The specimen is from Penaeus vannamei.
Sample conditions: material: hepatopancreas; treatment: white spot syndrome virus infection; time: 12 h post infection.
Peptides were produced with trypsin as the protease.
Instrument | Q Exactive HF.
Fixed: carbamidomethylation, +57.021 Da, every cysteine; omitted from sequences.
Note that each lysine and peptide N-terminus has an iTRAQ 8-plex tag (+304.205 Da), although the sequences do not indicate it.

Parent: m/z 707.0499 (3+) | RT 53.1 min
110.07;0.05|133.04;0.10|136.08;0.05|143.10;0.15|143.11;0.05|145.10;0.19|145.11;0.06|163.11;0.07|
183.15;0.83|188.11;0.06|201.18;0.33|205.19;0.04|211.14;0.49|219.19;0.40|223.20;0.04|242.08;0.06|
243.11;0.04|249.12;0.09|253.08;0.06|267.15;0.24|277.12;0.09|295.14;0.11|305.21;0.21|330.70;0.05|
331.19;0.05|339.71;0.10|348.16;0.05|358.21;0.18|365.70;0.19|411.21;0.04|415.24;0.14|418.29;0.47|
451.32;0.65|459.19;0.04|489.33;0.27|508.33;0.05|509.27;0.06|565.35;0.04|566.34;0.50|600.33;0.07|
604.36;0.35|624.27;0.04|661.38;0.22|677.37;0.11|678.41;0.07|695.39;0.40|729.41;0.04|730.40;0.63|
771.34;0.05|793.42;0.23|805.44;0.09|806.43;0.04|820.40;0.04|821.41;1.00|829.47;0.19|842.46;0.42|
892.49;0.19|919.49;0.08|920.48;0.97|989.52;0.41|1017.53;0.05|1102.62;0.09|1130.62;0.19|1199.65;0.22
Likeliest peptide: LADGCVPIFFEDK
How sure: 99%
Alternatives: none
Mods: only the fixed ones | Elemental formula: C83[13C]14H151N21[15N]2O27S | Calculated mass: 2118.1281 Da | Bonds covered: 12 of 12 | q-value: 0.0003
Ions assigned:
110.07;0.05 = unknown|133.04;0.10 = imm. C(cam)|136.08;0.05 = unknown|143.10;0.15 = unknown|143.11;0.05 = unknown|145.10;0.19 = unknown|145.11;0.06 = unknown|163.11;0.07 = unknown|
183.15;0.83 = PI-CO internal|188.11;0.06 = unknown|201.18;0.33 = unknown|205.19;0.04 = unknown|211.14;0.49 = PI internal|219.19;0.40 = unknown|223.20;0.04 = unknown|242.08;0.06 = unknown|
243.11;0.04 = unknown|249.12;0.09 = FE-CO internal|253.08;0.06 = unknown|267.15;0.24 = FF-CO internal|277.12;0.09 = FE internal|295.14;0.11 = FF internal|305.21;0.21 = cleaved tag|330.70;0.05 = unknown|
331.19;0.05 = unknown|339.71;0.10 = unknown|348.16;0.05 = unknown|358.21;0.18 = PIF internal|365.70;0.19 = unknown|411.21;0.04 = unknown|415.24;0.14 = unknown|418.29;0.47 = b1|
451.32;0.65 = y1|459.19;0.04 = unknown|489.33;0.27 = b2|508.33;0.05 = unknown|509.27;0.06 = unknown|565.35;0.04 = unknown|566.34;0.50 = y2|600.33;0.07 = y7(2+)|
604.36;0.35 = b3|624.27;0.04 = unknown|661.38;0.22 = b4|677.37;0.11 = y3-H2O|678.41;0.07 = unknown|695.39;0.40 = y3|729.41;0.04 = unknown|730.40;0.63 = unknown|
771.34;0.05 = unknown|793.42;0.23 = a5|805.44;0.09 = unknown|806.43;0.04 = unknown|820.40;0.04 = unknown|821.41;1.00 = b5|829.47;0.19 = unknown|842.46;0.42 = y4|
892.49;0.19 = a6|919.49;0.08 = unknown|920.48;0.97 = b6|989.52;0.41 = y5|1017.53;0.05 = b7|1102.62;0.09 = y6|1130.62;0.19 = b8|1199.65;0.22 = y7